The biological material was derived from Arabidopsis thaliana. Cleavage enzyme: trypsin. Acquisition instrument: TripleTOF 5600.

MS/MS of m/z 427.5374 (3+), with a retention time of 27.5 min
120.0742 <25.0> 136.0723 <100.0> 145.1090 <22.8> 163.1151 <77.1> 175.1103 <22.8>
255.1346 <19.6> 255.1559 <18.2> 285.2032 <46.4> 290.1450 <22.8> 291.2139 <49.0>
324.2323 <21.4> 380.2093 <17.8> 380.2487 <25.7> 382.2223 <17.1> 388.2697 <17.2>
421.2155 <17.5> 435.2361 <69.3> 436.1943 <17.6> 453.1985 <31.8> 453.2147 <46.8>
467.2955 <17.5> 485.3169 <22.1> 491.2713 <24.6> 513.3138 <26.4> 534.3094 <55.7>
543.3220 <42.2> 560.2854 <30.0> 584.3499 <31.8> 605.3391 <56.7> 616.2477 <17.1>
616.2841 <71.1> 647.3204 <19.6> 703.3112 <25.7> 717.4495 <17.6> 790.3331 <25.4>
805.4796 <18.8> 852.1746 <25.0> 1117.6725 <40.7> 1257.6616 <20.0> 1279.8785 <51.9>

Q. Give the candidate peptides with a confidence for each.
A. [iTRAQ4plex]-AFQSSYYDR
Probability correct: 99%

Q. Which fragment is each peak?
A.
y2 +DR 290.1450
y3 +Y 453.2147
y4 +Y 616.2841
y5 +S 703.3112
y6 +S 790.3331
b3 +[iTRAQ4plex]-AFQ 491.2713
b4-H2O 560.2854
b5-H2O 647.3204
tag ion 145.1090

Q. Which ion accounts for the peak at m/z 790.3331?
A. That peak, m/z 790.3331, is y6: the last 6 residues (SSYYDR), charge 1+.

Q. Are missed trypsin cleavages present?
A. Count: 0.

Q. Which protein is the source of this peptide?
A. Aquaporin PIP2-2 (PIP2-2, P43287), residues 143 to 151 (shared; other genes: 2).